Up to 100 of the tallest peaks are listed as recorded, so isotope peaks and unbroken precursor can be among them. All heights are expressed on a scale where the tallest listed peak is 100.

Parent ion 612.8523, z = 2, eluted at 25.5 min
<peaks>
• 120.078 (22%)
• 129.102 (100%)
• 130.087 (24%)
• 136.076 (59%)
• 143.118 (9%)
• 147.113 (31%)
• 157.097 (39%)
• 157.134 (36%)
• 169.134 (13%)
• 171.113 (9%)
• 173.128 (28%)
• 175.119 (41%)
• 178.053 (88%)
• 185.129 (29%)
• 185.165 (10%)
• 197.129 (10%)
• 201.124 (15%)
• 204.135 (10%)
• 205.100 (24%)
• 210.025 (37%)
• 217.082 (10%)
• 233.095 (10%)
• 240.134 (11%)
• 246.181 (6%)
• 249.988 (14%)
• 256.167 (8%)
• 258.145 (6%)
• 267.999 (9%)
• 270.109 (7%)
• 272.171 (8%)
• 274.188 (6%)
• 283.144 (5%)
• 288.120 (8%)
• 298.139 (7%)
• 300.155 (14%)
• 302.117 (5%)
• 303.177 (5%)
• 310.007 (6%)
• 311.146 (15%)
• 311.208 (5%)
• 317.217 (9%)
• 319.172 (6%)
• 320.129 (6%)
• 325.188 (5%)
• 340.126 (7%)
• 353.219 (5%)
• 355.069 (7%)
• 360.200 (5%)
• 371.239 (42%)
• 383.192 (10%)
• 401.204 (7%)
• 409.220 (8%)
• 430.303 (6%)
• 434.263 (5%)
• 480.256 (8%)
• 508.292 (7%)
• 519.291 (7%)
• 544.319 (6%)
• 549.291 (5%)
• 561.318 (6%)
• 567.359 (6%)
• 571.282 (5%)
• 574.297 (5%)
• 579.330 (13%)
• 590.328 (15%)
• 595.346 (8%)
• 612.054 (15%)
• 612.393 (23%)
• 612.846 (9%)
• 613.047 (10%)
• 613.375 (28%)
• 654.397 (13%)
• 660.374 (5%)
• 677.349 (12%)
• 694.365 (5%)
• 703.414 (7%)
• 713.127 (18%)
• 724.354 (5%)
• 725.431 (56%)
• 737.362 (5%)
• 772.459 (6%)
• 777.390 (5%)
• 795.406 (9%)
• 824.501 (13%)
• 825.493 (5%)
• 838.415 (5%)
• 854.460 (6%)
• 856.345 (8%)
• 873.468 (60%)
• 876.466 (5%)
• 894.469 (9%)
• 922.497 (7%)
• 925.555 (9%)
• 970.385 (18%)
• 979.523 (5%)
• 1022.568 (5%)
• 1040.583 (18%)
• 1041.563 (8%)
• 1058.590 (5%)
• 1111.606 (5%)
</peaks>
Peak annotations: 147.113 -> y1+, 246.181 -> y2+, 317.217 -> y3+, 430.303 -> y4+, 567.359 -> y5+, 654.397 -> y6+, 725.431 -> y7+, 824.501 -> y8+, 925.555 -> y9+, 1040.583 -> y10+, 1111.606 -> y11+, 185.129 -> b2+, 300.155 -> b3+, 401.204 -> b4+, 795.406 -> b8+, 979.523 -> b10+, 129.102 -> y1-H2O+, 130.087 -> y1-NH3+, 1022.568 -> y10-H2O+, 383.192 -> b4-H2O+, 777.390 -> b8-H2O+, 157.134 -> a2+, 240.134 -> internal-VAS-H2O, 258.145 -> internal-VAS, 270.109 -> internal-ADT-H2O, 288.120 -> internal-ADT, 409.220 -> internal-ASHL
What it could be:
1. LADTVASHLAVK - 0.99
Modifications: none
Theoretical neutral mass: 1223.6874 Da
Precursor error: +2.2 ppm
Share of listed intensity explained: 32%
Backbone bonds with an ion: 11 of 11
Observed mass: 1223.690 Da
Residues whose order the peaks leave open: none

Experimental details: Digestion: trypsin. Measurements were performed with Q Exactive as the instrument.